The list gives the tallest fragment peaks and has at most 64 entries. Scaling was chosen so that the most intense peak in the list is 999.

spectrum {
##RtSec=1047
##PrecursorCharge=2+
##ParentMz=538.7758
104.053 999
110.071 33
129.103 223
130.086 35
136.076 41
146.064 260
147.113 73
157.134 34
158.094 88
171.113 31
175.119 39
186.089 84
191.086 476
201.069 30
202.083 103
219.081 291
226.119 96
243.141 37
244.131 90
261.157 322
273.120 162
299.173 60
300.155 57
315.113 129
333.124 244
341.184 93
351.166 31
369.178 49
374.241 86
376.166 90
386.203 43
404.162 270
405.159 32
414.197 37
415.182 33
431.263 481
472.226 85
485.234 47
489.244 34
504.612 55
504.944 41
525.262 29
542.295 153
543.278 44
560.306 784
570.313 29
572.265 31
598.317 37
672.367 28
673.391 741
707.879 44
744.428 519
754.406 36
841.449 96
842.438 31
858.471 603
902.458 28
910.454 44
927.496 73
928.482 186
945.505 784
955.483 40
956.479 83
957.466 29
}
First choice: MSNAIEGLNK (99%)
Modifications: none | Elemental formula: C44H77N13O16S | Theoretical neutral mass: 1075.5332 Da | Precursor mass error: +3.6 ppm | Bond coverage: 9 of 9 | Protein's organism: Methanococcus maripaludis | Measured neutral mass: 1075.537 Da | Order not fixed by the main ion series: none
Fragment ions: 104.053 [imm M] | 129.103 [y1-H2O] | 130.086 [y1-NH3] | 147.113 [y1] | 158.094 [int. NA-CO] | 171.113 [int. GL] | 186.089 [int. NA] | 191.086 [a2] | 201.069 [b2-H2O] | 202.083 [int. SN] | 219.081 [b2] | 244.131 [y2-NH3] | 261.157 [y2] | 273.120 [int. SNA] | 299.173 [int. NAI] | 300.155 [int. IEG] | 315.113 [b3-H2O] | 333.124 [b3] | 374.241 [y3] | 376.166 [a4] | 386.203 [int. SNAI] | 404.162 [b4] | 414.197 [int. EGLN] | 431.263 [y4] | 542.295 [y5-H2O] | 543.278 [y5-NH3] | 560.306 [y5] | 673.391 [y6] | 744.428 [y7] | 841.449 [y8-NH3] | 858.471 [y8] | 927.496 [y9-H2O] | 928.482 [y9-NH3] | 945.505 [y9]

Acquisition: Organisms in this study: Nitratidesulfovibrio vulgaris str. Hildenborough and Methanococcus maripaludis S2. The sample: material: whole cells; medium: CCMA medium, anaerobic, 37 °C; time: stationary phase. Proteins were subjected to digestion with trypsin. Acquisition details: instrument Orbitrap Exploris 480, fragmentation HCD.